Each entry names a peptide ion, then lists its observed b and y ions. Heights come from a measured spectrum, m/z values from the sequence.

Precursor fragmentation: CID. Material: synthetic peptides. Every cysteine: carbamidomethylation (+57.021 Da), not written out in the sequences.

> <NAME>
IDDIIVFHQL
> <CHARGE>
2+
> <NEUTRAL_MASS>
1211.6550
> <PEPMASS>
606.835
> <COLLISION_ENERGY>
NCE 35
mass/charge | Relative | annotation
229.118 | 16 | b2
260.160 | 4 | y2
344.145 | 65 | b3
397.219 | 26 | y3
457.229 | 44 | b4
477.258 | 4 | b8(2+)
492.779 | 5 | y8(2+)
541.287 | 46 | b9(2+)
544.288 | 65 | y4
550.293 | 9 | y9(2+)
570.313 | 52 | b5
643.356 | 100 | y5
669.382 | 31 | b6
756.440 | 63 | y6
816.450 | 22 | b7
869.524 | 9 | y7
953.509 | 12 | b8
984.551 | 19 | y8
1081.568 | 7 | b9
1099.578 | 2 | y9
//

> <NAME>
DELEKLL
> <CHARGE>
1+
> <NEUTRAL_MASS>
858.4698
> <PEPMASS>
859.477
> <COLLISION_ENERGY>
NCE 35
mass/charge | Relative | annotation
245.077 | 2 | b2
358.161 | 8 | b3
373.281 | 9 | y3
487.203 | 34 | b4
502.324 | 2 | y4
615.408 | 32 | y5
728.383 | 100 | b6
744.450 | 6 | y6
//

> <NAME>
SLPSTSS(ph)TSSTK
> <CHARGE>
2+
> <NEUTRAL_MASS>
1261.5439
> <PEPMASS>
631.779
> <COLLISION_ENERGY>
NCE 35
mass/charge | Relative | annotation
483.195 | 8 | y9(2+)
523.272 | 5 | y5
531.721 | 100 | y10(2+)
573.288 | 1 | b6
690.271 | 1 | y6
777.303 | 1 | y7
878.350 | 1 | y8
1062.435 | 6 | y10
//

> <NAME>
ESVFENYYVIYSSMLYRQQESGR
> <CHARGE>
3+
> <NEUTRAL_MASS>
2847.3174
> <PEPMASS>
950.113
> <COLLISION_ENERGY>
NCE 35
mass/charge | Relative | annotation
430.720 | 2 | y7(2+)
512.252 | 2 | y8(2+)
634.314 | 2 | y10(2+)
677.830 | 3 | y11(2+)
704.332 | 1 | y6
706.304 | 1 | b6
721.346 | 11 | y12(2+)
802.878 | 22 | y13(2+)
859.420 | 34 | y14(2+)
860.433 | 10 | y7
869.368 | 2 | b7
908.954 | 27 | y15(2+)
990.486 | 61 | y16(2+)
1072.017 | 41 | y17(2+)
1073.004 | 18 | b17(2+)
1129.039 | 100 | y18(2+)
1131.499 | 2 | b9
1193.560 | 76 | y19(2+)
1201.062 | 1 | b19(2+)
1244.583 | 1 | b10
1267.621 | 79 | y10
1316.629 | 10 | y21(2+)
//

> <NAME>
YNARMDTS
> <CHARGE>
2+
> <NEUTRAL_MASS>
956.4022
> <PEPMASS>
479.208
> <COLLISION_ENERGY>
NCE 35
mass/charge | Relative | annotation
207.098 | 15 | y2
278.114 | 30 | b2
349.151 | 9 | b3
376.163 | 7 | b6(2+)
397.677 | 4 | y7(2+)
426.687 | 100 | b7(2+)
453.165 | 15 | y4
505.252 | 9 | b4
609.266 | 13 | y5
636.292 | 9 | b5
680.303 | 59 | y6
751.319 | 28 | b6
794.346 | 11 | y7
852.367 | 15 | b7
//

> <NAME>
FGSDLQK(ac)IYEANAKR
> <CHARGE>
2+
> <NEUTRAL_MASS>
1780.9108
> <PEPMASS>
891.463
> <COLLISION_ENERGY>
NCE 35
mass/charge | Relative | annotation
303.214 | 1 | y2
374.251 | 6 | y3
407.156 | 4 | b4
482.764 | 2 | y8(2+)
488.294 | 13 | y4
520.240 | 6 | b5
547.779 | 1 | b9(2+)
559.331 | 30 | y5
567.817 | 3 | y9(2+)
612.301 | 2 | b10(2+)
631.846 | 6 | y10(2+)
647.819 | 2 | b11(2+)
648.299 | 8 | b6
688.374 | 59 | y6
740.359 | 2 | b13(2+)
745.902 | 9 | y12(2+)
789.418 | 16 | y13(2+)
804.407 | 1 | b14(2+)
817.928 | 7 | y14(2+)
818.404 | 13 | b7
851.437 | 100 | y7
931.488 | 13 | b8
964.521 | 57 | y8
1094.552 | 6 | b9
1134.627 | 55 | y9
1223.594 | 8 | b10
1262.685 | 20 | y10
1294.631 | 3 | b11
1375.769 | 4 | y11
1408.674 | 2 | b12
1479.711 | 4 | b13
1490.796 | 2 | y12
1607.806 | 4 | b14
//

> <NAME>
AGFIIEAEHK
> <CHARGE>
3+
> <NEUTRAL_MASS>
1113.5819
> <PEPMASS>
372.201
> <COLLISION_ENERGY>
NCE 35
mass/charge | Relative | annotation
129.066 | 7 | b2
242.629 | 10 | y4(2+)
276.134 | 10 | b3
363.693 | 50 | y6(2+)
389.218 | 7 | b4
420.235 | 27 | y7(2+)
484.251 | 7 | y4
493.769 | 83 | y8(2+)
522.280 | 100 | y9(2+)
613.294 | 3 | y5
726.378 | 3 | y6
//

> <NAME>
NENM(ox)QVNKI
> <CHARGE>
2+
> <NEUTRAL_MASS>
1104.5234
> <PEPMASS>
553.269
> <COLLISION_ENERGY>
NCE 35
mass/charge | Relative | annotation
244.093 | 38 | b2
260.197 | 33 | y2
358.136 | 4 | b3
374.240 | 100 | y3
374.705 | 15 | y6(2+)
431.726 | 8 | y7(2+)
473.308 | 31 | y4
487.722 | 62 | b8(2+)
496.247 | 27 | y8(2+)
505.171 | 29 | b4
601.367 | 19 | y5
633.230 | 29 | b5
732.298 | 92 | b6
748.402 | 12 | y6
846.341 | 58 | b7
862.445 | 83 | y7
974.436 | 8 | b8
//

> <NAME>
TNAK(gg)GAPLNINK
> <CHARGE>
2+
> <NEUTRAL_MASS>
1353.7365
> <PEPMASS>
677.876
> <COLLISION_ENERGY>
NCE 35
mass/charge | Relative | annotation
216.098 | 5 | b2
261.156 | 11 | y2
287.135 | 6 | b3
374.240 | 6 | y3
488.283 | 14 | y4
529.273 | 34 | b4
534.812 | 23 | y9(2+)
570.330 | 63 | y10(2+)
586.294 | 6 | b5
601.367 | 3 | y5
604.823 | 2 | b11(2+)
627.352 | 4 | y11(2+)
657.331 | 48 | b6
698.420 | 100 | y6
754.384 | 1 | b7
769.457 | 13 | y7
826.478 | 98 | y8
867.468 | 10 | b8
981.511 | 5 | b9
1068.616 | 11 | y9
1094.595 | 16 | b10
1139.653 | 6 | y10
1208.638 | 6 | b11
//

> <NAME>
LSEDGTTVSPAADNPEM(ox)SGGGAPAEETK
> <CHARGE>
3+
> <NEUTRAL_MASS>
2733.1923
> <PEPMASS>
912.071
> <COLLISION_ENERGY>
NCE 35
mass/charge | Relative | annotation
575.756 | 4 | y12(2+)
603.262 | 8 | b6
640.277 | 8 | y13(2+)
674.336 | 48 | y6
688.804 | 32 | y14(2+)
745.373 | 20 | y7
802.394 | 16 | y8
803.378 | 100 | b8
838.857 | 20 | y17(2+)
859.416 | 16 | y9
874.376 | 12 | y18(2+)
890.410 | 52 | b9
922.902 | 52 | y19(2+)
987.463 | 4 | b10
1003.469 | 16 | y11
1015.952 | 12 | y21(2+)
1058.500 | 12 | b11
1066.476 | 20 | y22(2+)
1129.537 | 12 | b12
1145.511 | 8 | y24(2+)
1150.505 | 12 | y12
1244.564 | 8 | b13
1358.607 | 12 | b14
1490.643 | 4 | y15
//

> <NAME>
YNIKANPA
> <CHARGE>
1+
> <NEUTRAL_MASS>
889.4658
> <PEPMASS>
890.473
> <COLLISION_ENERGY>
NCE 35
mass/charge | Relative | annotation
278.114 | 5 | b2
391.198 | 8 | b3
500.283 | 5 | y5
519.293 | 6 | b4
590.330 | 21 | b5
613.367 | 5 | y6
704.373 | 100 | b6
801.425 | 9 | b7
//